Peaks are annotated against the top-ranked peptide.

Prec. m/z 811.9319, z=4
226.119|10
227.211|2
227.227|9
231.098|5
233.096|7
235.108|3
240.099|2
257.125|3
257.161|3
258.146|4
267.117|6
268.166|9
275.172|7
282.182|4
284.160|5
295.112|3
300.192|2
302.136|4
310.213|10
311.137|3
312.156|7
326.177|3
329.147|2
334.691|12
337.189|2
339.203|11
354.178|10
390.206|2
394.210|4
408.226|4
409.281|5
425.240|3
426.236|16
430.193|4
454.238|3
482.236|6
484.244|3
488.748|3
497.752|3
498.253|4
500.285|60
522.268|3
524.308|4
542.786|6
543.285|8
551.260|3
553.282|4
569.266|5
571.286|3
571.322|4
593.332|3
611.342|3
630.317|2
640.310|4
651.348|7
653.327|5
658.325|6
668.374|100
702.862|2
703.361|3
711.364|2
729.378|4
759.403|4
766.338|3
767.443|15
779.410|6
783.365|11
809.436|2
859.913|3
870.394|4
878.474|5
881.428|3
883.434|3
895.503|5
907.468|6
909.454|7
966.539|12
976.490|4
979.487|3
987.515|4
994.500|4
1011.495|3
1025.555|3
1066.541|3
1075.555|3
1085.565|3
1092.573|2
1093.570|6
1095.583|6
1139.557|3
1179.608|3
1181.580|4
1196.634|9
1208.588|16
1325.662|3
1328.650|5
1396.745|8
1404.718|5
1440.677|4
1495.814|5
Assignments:
- y6, 668.374
- y4, 500.285
- internal PGLAS, 426.236
- y7, 767.443
- y6++, 334.691
- y9, 966.539
- internal PGLA, 339.203
- internal PVL, 310.213
- internal PQ, 226.119
- internal PQQ, 354.178
- y11, 1196.634
- internal PGL, 268.166
- y13, 1396.745
- b2, 233.096
- internal VDP, 312.156
- y2, 275.172
- y6-NH3, 651.348
- b7, 658.325
- y10, 1095.583
- internal PQQQ, 482.236
- internal PQQQS, 569.266
- internal TE, 231.098
- y8-NH3, 878.474
- internal PVLV, 409.281
- y8, 895.503
- y14, 1495.814
- internal LVS-H2O, 282.182
- internal QSVD, 430.193
- internal SVD, 302.136
- y2-NH3, 258.146
- b14, 1440.677
- b6-H2O, 553.282
- y5, 571.322
- b7-H2O, 640.310
- internal PAPQ, 394.210
- internal DPVL, 425.240
- b11, 1139.557
- internal QQ, 257.125
- b13, 1325.662
- b9, 883.434
- y6-NH3++, 326.177
- internal EAQ-H2O, 311.137
- y2-H2O, 257.161
- y11-NH3, 1179.608
- internal PAPQQ, 522.268
- b10, 1011.495
- internal EAQ, 329.147
- internal LVS, 300.192
Ranking: {"TMPGLASPQQQSVDPVLVSLTEAQVPAPQQK": 0.99}
Calculated mass: 3243.6809 Da
Precursor mass error: +5.4 ppm
Share of listed intensity explained: 67%
Bonds covered: 18 of 30
Source protein: Eukaryotic translation initiation factor 4E transporter isoform X2 (eif4enif1, A0AC58JRD5)
Position in protein: 299-329
Measured neutral mass: 3243.698 Da
Order not shown by the fragments: T1-M2, P3-S7, P8-Q9, S12-V13, P15-L17, S19-L20, P28-Q29, Q30-K31

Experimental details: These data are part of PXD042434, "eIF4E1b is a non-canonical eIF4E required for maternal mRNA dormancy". Organism of origin: Danio rerio. Protein cleavage by trypsin. Spectra were acquired by HCD fragmentation.